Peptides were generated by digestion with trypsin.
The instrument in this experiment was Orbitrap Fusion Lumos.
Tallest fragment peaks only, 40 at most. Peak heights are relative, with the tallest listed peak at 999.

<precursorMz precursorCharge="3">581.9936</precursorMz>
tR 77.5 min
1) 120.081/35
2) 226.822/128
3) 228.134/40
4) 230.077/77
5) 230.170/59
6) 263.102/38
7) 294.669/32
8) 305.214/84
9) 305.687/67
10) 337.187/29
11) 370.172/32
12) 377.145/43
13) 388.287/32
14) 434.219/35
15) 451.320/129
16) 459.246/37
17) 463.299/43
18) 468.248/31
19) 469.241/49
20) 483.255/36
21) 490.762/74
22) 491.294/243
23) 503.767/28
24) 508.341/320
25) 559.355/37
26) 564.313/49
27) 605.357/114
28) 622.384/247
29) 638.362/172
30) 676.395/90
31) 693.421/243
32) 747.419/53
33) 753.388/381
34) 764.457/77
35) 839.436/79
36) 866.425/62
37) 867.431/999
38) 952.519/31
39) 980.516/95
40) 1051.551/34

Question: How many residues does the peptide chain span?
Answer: Residues: 10.

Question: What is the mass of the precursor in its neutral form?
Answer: The neutral mass is 1742.959 Da, from (m/z − 1.00728) × 3.

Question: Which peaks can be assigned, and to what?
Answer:
867.431 → b_4
753.388 → b_3
508.341 → y_2
622.384 → y_3
491.294 → b_1
693.421 → y_4
638.362 → b_2
451.320 → y_1
605.357 → y_3-NH3
980.516 → b_5
676.395 → y_4-NH3
305.214 → cleaved tag
839.436 → a_4
764.457 → y_5
230.077 → int(DN)
463.299 → a_1
377.145 → int(FDN)
228.134 → int(NL)
263.102 → int(FD)
120.081 → imm. F
1051.551 → b_6
952.519 → a_5

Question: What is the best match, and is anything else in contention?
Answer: [TMTpro]-WFDNLAANGK[TMTpro]
Conf.: firm

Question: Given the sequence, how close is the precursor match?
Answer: The calculated m/z is 581.9940, so the error is -0.6 ppm.